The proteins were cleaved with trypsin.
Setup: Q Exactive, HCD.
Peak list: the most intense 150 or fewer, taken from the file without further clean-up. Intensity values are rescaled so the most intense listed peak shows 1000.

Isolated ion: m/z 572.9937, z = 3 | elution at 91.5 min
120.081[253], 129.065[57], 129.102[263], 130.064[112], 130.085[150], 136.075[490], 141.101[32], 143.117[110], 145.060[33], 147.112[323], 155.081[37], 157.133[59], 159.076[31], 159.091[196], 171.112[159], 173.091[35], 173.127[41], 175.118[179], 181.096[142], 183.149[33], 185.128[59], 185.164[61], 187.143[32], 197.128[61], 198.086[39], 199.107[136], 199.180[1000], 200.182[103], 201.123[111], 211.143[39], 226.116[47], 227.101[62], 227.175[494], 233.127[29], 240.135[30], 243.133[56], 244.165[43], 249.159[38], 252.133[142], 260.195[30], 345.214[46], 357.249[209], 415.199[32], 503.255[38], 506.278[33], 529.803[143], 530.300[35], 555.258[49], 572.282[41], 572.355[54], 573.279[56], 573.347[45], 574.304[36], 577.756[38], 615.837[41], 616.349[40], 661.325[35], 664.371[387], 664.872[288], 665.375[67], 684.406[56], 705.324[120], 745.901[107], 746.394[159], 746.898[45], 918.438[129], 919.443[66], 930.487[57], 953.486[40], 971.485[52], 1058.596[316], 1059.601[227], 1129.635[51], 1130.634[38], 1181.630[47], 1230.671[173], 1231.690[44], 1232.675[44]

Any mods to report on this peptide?
No.

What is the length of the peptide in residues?
The peptide has 15 residues.

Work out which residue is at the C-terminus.
Lysine, K.

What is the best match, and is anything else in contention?
IIYPTAPSRPYTPLK
Posterior probability: 0.99

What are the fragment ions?
y1-H2O 129.102, y1-NH3 130.085, Y immonium 136.075, y1 147.112, int TA-H2O 155.081, int PT-CO 171.112, int TA 173.091, int PT-H2O 181.096, int PL-CO 183.149, int PT 199.107, a2 199.180, a2 M+1 200.182, int PL 211.143, b2 227.175, y2 260.195, y3 357.249, y9^2 529.803, y9^2 M+1 530.300, y11^2 615.837, y12^2 664.371, y12^2 M+1 664.872, y12^2 M+2 665.375, y13^2 745.901, y9 1058.596, y9 M+1 1059.601, y10 1129.635, y10 M+1 1130.634, y11 1230.671

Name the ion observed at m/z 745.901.
m/z 745.901 represents y13^2, namely the last 13 residues (YPTAPSRPYTPLK), charge 2+.

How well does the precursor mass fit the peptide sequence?
Theory gives m/z 572.9943; the error is then -1.0 ppm.